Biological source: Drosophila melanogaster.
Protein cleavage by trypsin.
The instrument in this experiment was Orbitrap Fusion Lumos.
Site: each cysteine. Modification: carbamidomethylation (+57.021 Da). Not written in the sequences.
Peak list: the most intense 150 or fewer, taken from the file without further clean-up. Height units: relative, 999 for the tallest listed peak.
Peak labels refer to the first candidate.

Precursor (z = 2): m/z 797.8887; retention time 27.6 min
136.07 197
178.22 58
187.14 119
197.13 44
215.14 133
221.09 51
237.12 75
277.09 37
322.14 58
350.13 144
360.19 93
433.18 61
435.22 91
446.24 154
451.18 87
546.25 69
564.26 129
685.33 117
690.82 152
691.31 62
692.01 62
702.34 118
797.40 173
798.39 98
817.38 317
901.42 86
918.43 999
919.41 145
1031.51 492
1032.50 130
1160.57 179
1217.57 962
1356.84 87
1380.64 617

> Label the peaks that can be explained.
y8	918.43
y11	1217.57
y12	1380.64
y9	1031.51
y7	817.38
imm Y	136.07
y4	446.24
y12^2	690.82
internal YGE	350.13
b2	215.14
b5	564.26
a2	187.14
y6-NH3	685.33
b3-H2O	360.19
b4	435.22
internal TYGE	451.18
b5-H2O	546.25
internal TYG	322.14
internal YG	221.09
b2-H2O	197.13

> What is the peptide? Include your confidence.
{"ITYGEITDQQGNQK": "high"}

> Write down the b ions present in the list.
b2, b4 and b5.

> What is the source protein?
Single-stranded DNA-binding protein, mitochondrial (mtSSB, P54622), residues 115 to 128.

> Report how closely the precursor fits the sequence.
That is an error of -0.4 ppm, since the calculated m/z is 797.8890.